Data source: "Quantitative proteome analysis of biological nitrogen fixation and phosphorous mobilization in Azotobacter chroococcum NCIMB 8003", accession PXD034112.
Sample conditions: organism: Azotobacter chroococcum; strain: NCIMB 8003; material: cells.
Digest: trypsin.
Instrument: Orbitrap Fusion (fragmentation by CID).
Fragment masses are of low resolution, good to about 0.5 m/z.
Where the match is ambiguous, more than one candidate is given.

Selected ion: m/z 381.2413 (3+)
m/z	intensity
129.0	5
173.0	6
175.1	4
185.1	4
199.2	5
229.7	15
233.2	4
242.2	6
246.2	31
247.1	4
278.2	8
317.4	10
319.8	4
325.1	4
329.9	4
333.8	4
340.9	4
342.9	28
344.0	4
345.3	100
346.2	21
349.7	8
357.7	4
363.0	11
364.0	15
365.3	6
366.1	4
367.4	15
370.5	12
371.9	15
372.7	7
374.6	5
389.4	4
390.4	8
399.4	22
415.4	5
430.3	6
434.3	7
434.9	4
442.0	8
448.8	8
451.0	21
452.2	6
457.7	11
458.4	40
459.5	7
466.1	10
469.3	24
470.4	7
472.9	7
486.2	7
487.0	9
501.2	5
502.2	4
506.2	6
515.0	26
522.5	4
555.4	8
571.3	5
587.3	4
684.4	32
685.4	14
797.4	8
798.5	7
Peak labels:
y1 +R 175.1
y2 +A 246.2
y3 +V 345.3
y4 +I 458.4
y4++ 229.7
y5 +E 587.3
y8++ +LAE 451.0
y9++ +K 515.0
b2 +IK 242.2
b5 +LAE 555.4
b5++ 278.2
b6 +E 684.4
b6++ 342.9
b7 +I 797.4
b7++ 399.4
b8++ +V 448.8
y6-H2O++ 349.7
y8-H2O++ 442.0
b7-H2O++ 390.4
y4 13C 459.5
b6 13C 685.4
Interpretation: IKLAEEIVAR
Posterior probability: 90%
Also possible: IKLAEELVAR - 10%
The I/L forms fit the peaks equally well.
Mods: none | Formula: C51H92N14O15 | Bond coverage: 7 of 9 | Observed mass: 1140.702 Da